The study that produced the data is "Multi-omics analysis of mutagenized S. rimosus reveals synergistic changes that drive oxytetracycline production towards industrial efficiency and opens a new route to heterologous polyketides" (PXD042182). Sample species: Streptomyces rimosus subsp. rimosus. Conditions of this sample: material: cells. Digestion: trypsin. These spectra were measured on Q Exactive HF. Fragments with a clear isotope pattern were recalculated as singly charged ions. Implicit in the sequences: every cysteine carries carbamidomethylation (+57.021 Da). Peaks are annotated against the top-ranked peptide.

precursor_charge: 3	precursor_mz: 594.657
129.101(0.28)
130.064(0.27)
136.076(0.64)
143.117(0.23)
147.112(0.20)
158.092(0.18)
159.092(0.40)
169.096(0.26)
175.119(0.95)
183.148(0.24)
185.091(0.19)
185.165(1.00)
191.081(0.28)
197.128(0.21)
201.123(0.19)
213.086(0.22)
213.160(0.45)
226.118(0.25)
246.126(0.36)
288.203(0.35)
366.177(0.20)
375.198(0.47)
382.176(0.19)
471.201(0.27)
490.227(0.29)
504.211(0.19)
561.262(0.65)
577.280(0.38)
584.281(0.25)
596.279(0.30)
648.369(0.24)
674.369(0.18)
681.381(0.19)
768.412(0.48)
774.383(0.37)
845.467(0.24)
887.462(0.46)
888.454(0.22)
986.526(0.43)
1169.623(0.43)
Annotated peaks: 158.092 y_1-NH3 | 175.119 y_1 | 185.165 a_2 | 213.160 b_2 | 366.177 internal DHL | 375.198 y_3 | 471.201 internal AFDH | 490.227 y_4 | 561.262 y_5 | 774.383 y_7 | 887.462 y_8 | 986.526 y_9
Peptide: VIAFDHLVLNVADAER
Assignment confidence: confident, 99%
Could also be: n/a
Chemical formula: C80H128N22O24
Calculated mass: 1780.9472 Da
Intensity explained: 42%
Protein: Virulence protein (SRIMR7_38380, A0ABY3ZCX4)
Observed mass: 1780.949 Da
Residues whose order the peaks leave open: V1-I2, A3-L7, N10-V11, A14-E15